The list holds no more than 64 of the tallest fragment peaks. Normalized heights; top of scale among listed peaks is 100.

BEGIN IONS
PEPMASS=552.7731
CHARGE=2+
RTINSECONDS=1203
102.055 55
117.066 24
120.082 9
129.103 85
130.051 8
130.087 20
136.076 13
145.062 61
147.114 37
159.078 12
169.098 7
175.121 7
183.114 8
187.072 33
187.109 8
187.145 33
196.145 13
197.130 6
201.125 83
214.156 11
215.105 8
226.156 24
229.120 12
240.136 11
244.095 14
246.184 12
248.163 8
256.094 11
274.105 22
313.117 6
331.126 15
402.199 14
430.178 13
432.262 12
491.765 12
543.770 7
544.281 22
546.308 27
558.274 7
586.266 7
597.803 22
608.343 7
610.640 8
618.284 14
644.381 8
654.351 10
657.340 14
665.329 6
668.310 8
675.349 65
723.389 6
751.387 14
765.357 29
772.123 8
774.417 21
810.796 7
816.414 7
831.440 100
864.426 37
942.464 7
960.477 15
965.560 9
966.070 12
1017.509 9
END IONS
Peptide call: SGEGVENWVK (near certain)
Mods: none | Share of listed intensity explained: 53% | Source protein: Hydrogenase accessory protein HypB (DEACI_1592, A0A8S0XXC8) | Position in protein: 200-209 | Organism: Acididesulfobacillus acetoxydans | Precursor neutral mass: 1103.532 Da
Fragment ions:
147.11: y1+
246.18: y2+
432.26: y3+
546.31: y4+
675.35: y5+
774.42: y6+
831.44: y7+
960.48: y8+
1017.51: y9+
145.06: b2+
274.11: b3+
331.13: b4+
129.10: y1-H2O+
130.09: y1-NH3+
657.34: y5-H2O+
942.46: y8-H2O+
256.09: b3-H2O+
313.12: b4-H2O+
117.07: a2+
543.77: parent-H2O++
244.10: int(GEG)
430.18: int(ENW)
102.06: immonium E

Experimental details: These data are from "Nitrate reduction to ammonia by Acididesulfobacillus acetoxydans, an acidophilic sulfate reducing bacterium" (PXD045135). The sample was prepared from Acididesulfobacillus acetoxydans. Recorded for this sample: strain: DSM 29876; material: cells; medium: anoxic basal medium with glycerol and yeast extract; time: mid-exponential phase; treatment: sulfate as electron acceptor (20 mM sulfate). The digesting enzyme was trypsin. Instrument = Orbitrap Exploris 480; fragmentation = HCD.